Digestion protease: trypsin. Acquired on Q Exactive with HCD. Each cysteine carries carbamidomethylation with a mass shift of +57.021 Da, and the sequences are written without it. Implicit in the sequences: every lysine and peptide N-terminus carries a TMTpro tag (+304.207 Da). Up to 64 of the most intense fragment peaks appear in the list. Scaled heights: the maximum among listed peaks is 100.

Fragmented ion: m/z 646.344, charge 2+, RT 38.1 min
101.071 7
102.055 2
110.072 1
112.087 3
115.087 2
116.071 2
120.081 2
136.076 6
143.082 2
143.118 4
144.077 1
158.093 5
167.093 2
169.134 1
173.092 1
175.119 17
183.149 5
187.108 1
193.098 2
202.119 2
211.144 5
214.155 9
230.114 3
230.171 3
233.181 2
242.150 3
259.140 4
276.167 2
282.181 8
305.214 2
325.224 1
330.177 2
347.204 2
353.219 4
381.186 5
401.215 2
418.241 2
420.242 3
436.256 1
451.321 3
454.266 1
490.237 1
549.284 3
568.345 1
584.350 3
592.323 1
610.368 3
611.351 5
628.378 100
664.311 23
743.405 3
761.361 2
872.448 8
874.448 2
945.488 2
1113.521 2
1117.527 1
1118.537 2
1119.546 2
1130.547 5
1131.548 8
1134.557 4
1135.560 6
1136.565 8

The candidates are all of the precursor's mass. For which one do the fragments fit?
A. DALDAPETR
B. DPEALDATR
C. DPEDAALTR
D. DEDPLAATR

Candidate D. Count the b and y ions that match: 5 for A, 6 for B, 5 for C and 13 for D.

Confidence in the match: secure
Labelled peaks: 175.12 y1, 276.17 y2, 347.20 y3, 418.24 y4, 628.38 y6, 743.41 y7, 872.45 y8, 420.24 b1, 549.28 b2, 664.31 b3, 761.36 b4, 874.45 b5, 945.49 b6, 158.09 y1-NH3, 259.14 y2-NH3, 330.18 y3-NH3, 401.22 y4-NH3, 610.37 y6-H2O, 611.35 y6-NH3, 115.09 internal AA-CO, 143.08 internal AA, 173.09 internal AT, 183.15 internal PL-CO, 211.14 internal PL, 282.18 internal PLA, 353.22 internal PLAA, 454.27 internal PLAAT, 102.06 imm. E, 112.09 imm. R-NH3, 305.21 whole tag